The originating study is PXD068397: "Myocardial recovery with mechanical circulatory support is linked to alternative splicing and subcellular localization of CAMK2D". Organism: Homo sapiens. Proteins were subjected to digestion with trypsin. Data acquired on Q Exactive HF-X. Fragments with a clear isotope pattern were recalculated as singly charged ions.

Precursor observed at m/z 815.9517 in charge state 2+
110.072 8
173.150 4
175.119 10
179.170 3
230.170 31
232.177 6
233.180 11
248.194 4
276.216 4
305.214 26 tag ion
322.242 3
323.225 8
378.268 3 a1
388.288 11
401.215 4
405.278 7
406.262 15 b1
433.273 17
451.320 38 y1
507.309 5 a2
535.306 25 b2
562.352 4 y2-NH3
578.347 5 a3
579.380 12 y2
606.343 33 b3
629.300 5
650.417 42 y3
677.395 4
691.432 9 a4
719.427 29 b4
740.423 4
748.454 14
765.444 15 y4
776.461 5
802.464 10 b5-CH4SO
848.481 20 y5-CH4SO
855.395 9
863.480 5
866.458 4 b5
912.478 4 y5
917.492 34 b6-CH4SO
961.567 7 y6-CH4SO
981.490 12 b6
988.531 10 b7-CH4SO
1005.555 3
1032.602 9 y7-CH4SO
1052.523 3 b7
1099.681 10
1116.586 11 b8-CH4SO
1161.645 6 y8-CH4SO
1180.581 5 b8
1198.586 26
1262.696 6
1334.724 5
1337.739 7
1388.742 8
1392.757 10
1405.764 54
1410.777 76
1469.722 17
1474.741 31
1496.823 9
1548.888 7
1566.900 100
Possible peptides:
1) (tmtpro)-TEALM(ox)DAQK(tmtpro), probability 99%
Modifications: a TMTpro tag on the N-terminus, oxidation on M5 and a TMTpro tag on K9
Formula: C57[13C]14H121N13[15N]4O23S
Calculated monoisotopic mass: 1629.8893 Da
Error: -0.3 ppm
Bonds covered: 8 of 8
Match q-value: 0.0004
Protein: Laminin subunit beta-2 (LAMB2, P55268)
Protein positions: 1368-1376
Order not fixed by the main ion series: none